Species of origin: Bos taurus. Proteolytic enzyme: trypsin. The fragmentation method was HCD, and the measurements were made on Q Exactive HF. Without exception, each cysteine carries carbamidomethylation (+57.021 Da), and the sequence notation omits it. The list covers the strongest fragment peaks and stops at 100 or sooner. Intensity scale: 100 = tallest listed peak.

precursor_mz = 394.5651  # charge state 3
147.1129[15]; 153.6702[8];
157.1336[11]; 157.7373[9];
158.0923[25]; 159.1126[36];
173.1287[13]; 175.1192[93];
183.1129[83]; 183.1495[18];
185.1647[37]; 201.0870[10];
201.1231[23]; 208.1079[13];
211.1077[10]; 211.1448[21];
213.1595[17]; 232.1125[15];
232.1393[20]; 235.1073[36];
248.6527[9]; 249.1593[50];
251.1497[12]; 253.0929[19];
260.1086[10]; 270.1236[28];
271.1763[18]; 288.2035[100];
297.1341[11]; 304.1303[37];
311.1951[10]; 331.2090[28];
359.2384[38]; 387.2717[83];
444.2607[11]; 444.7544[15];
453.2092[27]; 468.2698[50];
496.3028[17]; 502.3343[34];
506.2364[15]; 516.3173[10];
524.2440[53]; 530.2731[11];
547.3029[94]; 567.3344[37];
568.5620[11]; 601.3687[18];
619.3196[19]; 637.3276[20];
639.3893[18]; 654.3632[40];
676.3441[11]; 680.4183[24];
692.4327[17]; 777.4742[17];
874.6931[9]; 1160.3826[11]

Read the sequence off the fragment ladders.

Precursor m/z 394.5651, charge 3+, neutral mass 1180.673 Da.

y series from the C-terminal end, starting value H2O + H+ (19.018):
y1 175.1192: +156.1014 = R
y2 232.1393: +57.0201 = G
y3 331.2090: +99.0697 = V
y4 468.2698: +137.0608 = H
y5 567.3344: +99.0646 = V
y6 680.4183: +113.0839 = L/I
y7 777.4742: +97.0559 = P
Between the last y ion and the whole peptide (MH+): 404.21 = an open gap

From these steps alone: <gap 404.21>PLVHVGR. Each L may be isoleucine.

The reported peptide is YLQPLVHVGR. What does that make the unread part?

- YLQ: calculated 404.206, observed 404.21
Total: 1180.672 Da calculated, 1180.673 Da from the precursor.

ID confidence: 0.99
Explained peaks: y1-NH3 = 158.09, y1 = 175.12, y2 = 232.14, a2 = 249.16, y3 = 331.21, y8-NH3^2 = 444.75, y4 = 468.27, y5 = 567.33, y6 = 680.42, y7 = 777.47